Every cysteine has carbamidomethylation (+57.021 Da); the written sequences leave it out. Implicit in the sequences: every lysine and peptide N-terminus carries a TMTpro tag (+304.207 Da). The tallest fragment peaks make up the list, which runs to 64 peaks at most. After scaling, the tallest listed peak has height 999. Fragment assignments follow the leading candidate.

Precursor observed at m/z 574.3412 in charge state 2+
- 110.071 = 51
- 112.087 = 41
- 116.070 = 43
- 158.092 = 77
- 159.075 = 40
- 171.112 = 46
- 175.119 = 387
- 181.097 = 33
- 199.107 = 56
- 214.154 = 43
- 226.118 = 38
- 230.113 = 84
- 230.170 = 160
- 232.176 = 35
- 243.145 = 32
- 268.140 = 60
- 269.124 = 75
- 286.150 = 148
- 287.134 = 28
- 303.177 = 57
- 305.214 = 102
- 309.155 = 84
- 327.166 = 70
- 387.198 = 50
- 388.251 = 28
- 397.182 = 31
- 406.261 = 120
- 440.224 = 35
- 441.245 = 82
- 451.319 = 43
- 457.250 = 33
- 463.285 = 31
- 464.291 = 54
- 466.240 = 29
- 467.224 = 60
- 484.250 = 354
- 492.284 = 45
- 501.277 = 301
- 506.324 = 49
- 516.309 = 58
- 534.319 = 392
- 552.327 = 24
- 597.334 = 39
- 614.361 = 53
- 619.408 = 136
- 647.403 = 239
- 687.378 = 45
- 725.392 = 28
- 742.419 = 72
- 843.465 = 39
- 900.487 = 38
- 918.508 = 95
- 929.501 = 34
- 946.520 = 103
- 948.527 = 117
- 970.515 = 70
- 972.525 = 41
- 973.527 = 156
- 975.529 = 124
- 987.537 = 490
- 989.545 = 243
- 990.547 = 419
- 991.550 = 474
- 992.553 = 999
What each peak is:
112.087	imm. R-NH3
158.092	y1-NH3
175.119	y1
286.150	y2-NH3
303.177	y2
305.214	intact tag
309.155	internal PTQ-H2O
327.166	internal PTQ
387.198	y3-NH3
406.261	b1
484.250	y4-NH3
501.277	y4
506.324	a2
516.309	b2-H2O
534.319	b2
597.334	y5-NH3
614.361	y5
619.408	a3
647.403	b3
725.392	y6-NH3
742.419	y6
Matches:
#1 TQIPTQR (very high, 99%)
Chemical formula: C43[13C]7H87N13[15N]2O15; Precursor mass error: -0.3 ppm; Intensity explained: 37%; Bond coverage: 5 of 6; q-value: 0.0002; Taxon: Mus musculus; Precursor neutral mass: 1146.668 Da

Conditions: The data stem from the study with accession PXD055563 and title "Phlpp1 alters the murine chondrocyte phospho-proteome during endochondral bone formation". Taxon: Mus musculus. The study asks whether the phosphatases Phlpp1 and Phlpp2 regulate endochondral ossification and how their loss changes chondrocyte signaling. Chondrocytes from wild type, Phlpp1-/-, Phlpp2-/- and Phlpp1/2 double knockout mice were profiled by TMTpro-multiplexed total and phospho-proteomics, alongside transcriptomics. The sample: material: chondrocytes; extract: total protein (unenriched); fraction: 11. Digestion of the proteins employed trypsin. Instrument of acquisition: Orbitrap Fusion Lumos.